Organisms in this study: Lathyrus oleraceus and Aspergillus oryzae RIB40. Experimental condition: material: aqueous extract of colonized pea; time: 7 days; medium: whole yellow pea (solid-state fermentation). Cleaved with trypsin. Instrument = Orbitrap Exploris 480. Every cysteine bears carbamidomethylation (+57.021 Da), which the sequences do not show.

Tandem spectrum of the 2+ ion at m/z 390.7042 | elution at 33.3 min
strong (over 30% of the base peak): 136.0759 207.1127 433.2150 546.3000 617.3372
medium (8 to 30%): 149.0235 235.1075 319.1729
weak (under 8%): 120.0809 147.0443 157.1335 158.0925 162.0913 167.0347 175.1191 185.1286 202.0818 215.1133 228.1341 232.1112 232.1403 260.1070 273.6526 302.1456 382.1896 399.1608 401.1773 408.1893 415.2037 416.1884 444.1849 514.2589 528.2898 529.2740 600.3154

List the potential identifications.
YAINSGR (99%)

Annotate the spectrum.
136.0759: immonium Y; 157.1335: int AI-CO; 158.0925: y1-NH3; 175.1191: y1; 185.1286: int AI; 202.0818: int NS; 207.1127: a2; 215.1133: y2-NH3; 228.1341: int IN; 232.1403: y2; 235.1075: b2; 273.6526: y5++; 302.1456: y3-NH3; 319.1729: y3; 382.1896: prec-NH3++; 415.2037: y4-H2O; 416.1884: y4-NH3; 433.2150: y4; 528.2898: y5-H2O; 529.2740: y5-NH3; 546.3000: y5; 600.3154: y6-NH3; 617.3372: y6

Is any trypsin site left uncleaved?
Zero missed sites.

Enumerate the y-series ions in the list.
y1, y2, y3, y4, y5 and y6.